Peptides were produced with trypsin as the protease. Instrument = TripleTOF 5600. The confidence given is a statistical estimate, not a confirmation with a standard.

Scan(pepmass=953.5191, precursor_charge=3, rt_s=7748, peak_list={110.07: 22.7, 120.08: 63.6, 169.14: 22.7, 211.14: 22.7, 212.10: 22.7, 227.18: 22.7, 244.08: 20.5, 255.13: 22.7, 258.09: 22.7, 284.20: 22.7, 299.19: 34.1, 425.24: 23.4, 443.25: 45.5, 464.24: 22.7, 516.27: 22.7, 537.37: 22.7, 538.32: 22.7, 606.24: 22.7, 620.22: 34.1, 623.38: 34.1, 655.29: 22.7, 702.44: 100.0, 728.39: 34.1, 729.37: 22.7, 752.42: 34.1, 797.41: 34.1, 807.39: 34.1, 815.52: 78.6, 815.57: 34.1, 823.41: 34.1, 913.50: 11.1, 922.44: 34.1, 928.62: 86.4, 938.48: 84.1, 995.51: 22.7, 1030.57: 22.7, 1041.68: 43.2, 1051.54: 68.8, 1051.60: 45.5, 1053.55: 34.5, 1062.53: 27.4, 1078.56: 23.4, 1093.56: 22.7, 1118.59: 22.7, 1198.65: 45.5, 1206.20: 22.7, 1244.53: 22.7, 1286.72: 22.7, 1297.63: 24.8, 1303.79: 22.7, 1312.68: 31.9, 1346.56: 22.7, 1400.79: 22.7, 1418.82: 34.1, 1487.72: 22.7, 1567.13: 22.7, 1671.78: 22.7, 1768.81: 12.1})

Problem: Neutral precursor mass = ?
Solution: Neutral mass = 3 × (m/z − 1.00728) = 2857.535 Da.

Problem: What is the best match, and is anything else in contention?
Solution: IIGPLEEGEIFNQDDFLLLESIILK
Confidence: 99%
Other candidates: none found

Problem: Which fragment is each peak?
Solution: 702.44 [y6], 815.52 [y7], 928.62 [y8], 1041.68 [y9], 1303.79 [y11], 1418.82 [y12], 1118.59 [y19++], 227.18 [b2], 284.20 [b3], 623.38 [b6], 752.42 [b7], 938.48 [b9], 1198.65 [b11], 1312.68 [b12], 1400.79 [y12-H2O], 443.25 [int LLES], 655.29 [int PLEEGE], 120.08 [imm F]

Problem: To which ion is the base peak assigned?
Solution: m/z: 702.44 | Ion: y6 | Description: the last 6 residues (ESIILK), charge 1+

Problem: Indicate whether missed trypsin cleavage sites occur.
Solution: There are none.

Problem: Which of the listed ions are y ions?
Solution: y6, y7, y8, y9, y11, y12 and y19.

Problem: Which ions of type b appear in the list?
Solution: b2, b3, b6, b7, b9, b11 and b12.